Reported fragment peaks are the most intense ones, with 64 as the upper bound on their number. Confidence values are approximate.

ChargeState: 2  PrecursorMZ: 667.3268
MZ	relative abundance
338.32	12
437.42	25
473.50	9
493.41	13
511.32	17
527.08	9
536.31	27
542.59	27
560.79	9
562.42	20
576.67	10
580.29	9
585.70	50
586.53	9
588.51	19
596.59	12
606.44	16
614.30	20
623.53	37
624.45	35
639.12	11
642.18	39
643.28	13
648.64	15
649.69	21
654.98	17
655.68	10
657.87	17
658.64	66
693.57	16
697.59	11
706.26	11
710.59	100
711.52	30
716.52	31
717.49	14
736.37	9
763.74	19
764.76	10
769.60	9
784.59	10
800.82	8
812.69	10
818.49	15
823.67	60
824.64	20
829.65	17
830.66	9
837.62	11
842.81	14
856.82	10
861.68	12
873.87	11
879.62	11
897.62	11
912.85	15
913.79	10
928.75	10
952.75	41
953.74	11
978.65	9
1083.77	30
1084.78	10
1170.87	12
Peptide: YSMELSSVVYR [very strong]
Theoretical neutral mass: 1332.6384 Da | Precursor mass error: +0.5 ppm | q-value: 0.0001 | Order not shown by the fragments: S7-V8, Y10-R11
What each peak is: 338.32 -> y2, 437.42 -> y3, 493.41 -> b4-H2O, 511.32 -> b4, 542.59 -> y9++, 606.44 -> b5-H2O, 623.53 -> y5, 658.64 -> p-H2O++, 710.59 -> y6, 823.67 -> y7, 824.64 -> y7 13C, 879.62 -> b8-H2O, 897.62 -> b8, 952.75 -> y8, 953.74 -> y8 13C, 978.65 -> b9-H2O, 1083.77 -> y9, 1084.78 -> y9 13C, 1170.87 -> y10

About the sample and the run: organism=Selaginella moellendorffii. The sample: run type: fraction series; material: green tissue; extract: native protein extract, size exclusion chromatography; fraction: SEC fraction 26. Peptides were produced with trypsin as the protease. MS used: Orbitrap Fusion Lumos. The fragment scans are low resolution (about ±0.5 m/z).